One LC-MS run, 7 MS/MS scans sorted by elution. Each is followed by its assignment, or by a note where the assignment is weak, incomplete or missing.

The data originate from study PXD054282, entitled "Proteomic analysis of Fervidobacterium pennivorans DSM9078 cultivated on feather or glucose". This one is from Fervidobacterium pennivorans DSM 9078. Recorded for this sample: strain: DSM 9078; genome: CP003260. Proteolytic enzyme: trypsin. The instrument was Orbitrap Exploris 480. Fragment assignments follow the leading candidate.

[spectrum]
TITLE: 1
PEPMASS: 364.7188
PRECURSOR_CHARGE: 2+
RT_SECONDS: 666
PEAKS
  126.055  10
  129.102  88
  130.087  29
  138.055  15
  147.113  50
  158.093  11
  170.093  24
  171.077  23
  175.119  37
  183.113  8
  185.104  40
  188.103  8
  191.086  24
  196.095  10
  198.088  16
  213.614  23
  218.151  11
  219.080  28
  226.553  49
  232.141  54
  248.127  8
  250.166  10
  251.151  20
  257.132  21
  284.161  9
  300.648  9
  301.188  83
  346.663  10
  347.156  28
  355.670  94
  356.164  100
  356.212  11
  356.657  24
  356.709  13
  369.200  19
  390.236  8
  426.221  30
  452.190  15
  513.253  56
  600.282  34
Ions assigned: -
Candidate: unassigned

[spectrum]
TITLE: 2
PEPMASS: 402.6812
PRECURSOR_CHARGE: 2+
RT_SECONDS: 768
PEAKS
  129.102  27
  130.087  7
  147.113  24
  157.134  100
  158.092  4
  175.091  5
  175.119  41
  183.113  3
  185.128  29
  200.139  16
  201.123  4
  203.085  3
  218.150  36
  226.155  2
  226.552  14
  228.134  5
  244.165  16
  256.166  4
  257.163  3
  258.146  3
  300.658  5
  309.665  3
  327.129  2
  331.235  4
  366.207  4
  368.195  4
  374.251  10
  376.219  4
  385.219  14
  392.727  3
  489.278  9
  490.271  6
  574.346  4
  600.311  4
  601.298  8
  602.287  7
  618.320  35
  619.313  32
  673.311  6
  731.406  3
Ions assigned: 147.113 = y1 +K, 244.165 = y2 +P, 602.287 = y5 +END, 673.311 = y6 +A, 203.085 = b2 +MA, 129.102 = y1-H2O, 130.087 = y1-NH3, 226.155 = y2-H2O, 175.091 = a2
Candidate: MAENDPK
Match probability: 60%
Competing matches: anything else - 40%

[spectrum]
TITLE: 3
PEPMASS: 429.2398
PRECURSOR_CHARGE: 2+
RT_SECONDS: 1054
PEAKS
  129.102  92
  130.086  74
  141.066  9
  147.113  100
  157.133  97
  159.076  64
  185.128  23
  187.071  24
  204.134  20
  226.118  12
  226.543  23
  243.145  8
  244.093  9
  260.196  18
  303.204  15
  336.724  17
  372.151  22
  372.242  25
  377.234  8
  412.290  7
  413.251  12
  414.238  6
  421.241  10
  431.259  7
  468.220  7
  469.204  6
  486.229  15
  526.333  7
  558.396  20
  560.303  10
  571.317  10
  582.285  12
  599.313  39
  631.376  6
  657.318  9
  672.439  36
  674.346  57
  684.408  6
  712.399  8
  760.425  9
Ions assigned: -
Candidate: no peptide assigned
Part of the spectrum fits: DANKGLIK, charge 2, m/z 429.76; its peaks: 147.113 = y1, 187.071 = b2, 260.196 = y2, 486.229 = b5, 558.396 = y5, 599.313 = b6, 672.439 = y6, 712.399 = b7

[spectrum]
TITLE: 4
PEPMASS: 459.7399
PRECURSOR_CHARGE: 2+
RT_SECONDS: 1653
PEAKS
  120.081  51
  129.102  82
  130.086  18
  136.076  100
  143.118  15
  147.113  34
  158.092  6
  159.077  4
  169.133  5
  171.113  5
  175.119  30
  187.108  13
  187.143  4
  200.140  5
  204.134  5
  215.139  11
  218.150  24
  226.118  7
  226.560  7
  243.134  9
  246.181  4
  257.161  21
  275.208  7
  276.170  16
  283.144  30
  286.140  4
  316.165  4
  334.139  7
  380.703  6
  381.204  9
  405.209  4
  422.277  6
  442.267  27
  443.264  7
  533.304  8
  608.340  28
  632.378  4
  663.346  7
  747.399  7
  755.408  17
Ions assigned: 147.113 = y1 +K, 275.208 = y2 +K, 422.277 = y3 +F, 608.340 = y5 +GE, 755.408 = y6 +F, 129.102 = y1-H2O, 130.086 = y1-NH3, 533.304 = y4-H2O, 283.144 = a2, 276.170 = int FK, 334.139 = int FGE, 120.081 = immonium F, 136.076 = immonium Y
Candidate: YFGEFKK
Match probability: 90%
Competing matches: none
Calculated mass: 917.4647 Da; Mass error: +0.6 ppm

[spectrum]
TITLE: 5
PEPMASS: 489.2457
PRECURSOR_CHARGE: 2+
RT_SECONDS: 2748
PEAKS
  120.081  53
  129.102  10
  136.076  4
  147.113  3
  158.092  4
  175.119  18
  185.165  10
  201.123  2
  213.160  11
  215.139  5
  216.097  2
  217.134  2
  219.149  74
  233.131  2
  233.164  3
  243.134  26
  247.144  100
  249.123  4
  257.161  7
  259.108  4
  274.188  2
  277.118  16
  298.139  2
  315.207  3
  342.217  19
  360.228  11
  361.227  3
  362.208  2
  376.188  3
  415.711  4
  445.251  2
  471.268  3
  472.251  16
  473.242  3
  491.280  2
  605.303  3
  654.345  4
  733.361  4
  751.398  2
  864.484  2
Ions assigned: 175.119 = y1 +R, 605.303 = y5, 733.361 = y6 +Q, 415.711 = y7++ +P, 158.092 = y1-NH3, 473.242 = y4-NH3, 217.134 = a2, 120.081 = immonium F
Candidate: FPQDPAFR
Match probability: 80%
Competing matches: anything else - 20%

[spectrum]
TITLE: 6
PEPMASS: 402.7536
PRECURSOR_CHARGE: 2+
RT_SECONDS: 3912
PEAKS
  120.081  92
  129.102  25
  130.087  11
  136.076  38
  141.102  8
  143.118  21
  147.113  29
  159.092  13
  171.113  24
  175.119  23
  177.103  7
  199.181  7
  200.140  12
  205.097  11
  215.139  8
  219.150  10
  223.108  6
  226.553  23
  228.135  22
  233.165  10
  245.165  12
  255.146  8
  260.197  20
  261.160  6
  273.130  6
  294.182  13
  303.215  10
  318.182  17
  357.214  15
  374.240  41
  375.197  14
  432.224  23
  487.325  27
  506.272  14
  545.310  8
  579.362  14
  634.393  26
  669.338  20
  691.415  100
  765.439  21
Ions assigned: 147.113 = y1 +K, 260.197 = y2 +L, 374.240 = y3 +N, 487.325 = y4 +I, 634.393 = y5 +F, 691.415 = y6 +G, 171.113 = b2 +LG, 318.182 = b3 +F, 545.310 = b5 +IN, 129.102 = y1-H2O, 130.087 = y1-NH3, 357.214 = y3-NH3, 143.118 = a2, 177.103 = int GF-CO, 200.140 = int IN-CO, 205.097 = int GF, 228.135 = int IN, 233.165 = int FI-CO, 261.160 = int FI, 432.224 = int GFIN, 120.081 = immonium F
Candidate: LGFINLK
Match probability: 95%
Competing matches: none
Calculated mass: 803.4905 Da; Mass error: +2.6 ppm

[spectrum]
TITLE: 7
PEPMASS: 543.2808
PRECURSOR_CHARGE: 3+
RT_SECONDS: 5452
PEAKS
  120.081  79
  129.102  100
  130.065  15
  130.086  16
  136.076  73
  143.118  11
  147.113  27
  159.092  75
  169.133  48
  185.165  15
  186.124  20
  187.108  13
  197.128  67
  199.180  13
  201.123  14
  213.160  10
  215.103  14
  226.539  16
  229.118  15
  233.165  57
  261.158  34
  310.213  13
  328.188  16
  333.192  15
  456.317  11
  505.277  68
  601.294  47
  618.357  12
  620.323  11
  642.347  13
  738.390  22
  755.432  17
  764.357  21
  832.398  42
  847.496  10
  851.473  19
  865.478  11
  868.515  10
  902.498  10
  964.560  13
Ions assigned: -
Candidate: no confident match